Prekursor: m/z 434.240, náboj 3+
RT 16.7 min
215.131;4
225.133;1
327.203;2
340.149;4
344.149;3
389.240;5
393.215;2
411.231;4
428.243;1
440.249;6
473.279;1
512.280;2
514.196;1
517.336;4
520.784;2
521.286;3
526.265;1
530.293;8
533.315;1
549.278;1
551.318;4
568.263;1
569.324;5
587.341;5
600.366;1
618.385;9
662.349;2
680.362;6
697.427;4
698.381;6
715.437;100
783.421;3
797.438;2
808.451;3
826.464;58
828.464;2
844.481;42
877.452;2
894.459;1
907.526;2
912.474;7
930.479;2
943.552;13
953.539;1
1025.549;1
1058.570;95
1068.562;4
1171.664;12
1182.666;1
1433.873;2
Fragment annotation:
y3	389.240
y4	517.336
y5	618.385
y6	715.437
y7	844.481
y8	943.552
y9	1058.570
y10	1171.664
b8	912.474
b9	1025.549
y5-H2O	600.366
y6-H2O	697.427
y7-H2O	826.464
y9-H2O^2	520.784
y9-NH3^2	521.286
b3-H2O	340.149
b5-H2O	568.263
b8-H2O	894.459
parent-H2O^3	428.243
int PTK	327.203
int DVE	344.149
Proposed peptides:
1. ELDVEPTKLEK | 99%
Formula: C57H97N13O21; Monoisotopic mass: 1299.6922 Da; Backbone bonds with an ion: 9 of 10; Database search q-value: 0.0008; Order taken from the database: E10-K11

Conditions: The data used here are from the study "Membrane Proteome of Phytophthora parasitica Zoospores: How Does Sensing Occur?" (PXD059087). Biological source: Phytophthora nicotianae. Experimental condition: material: zoospore flagella membrane fraction; time: zoospore stage; medium: V8 liquid medium, then 2% water agar for 7 days, zoospores released in water; extract: membrane-enriched (Mem-PER), SDS-PAGE gel band in-gel tryptic digest. Digestion enzyme: trypsin. Spectrometer: timsTOF Pro.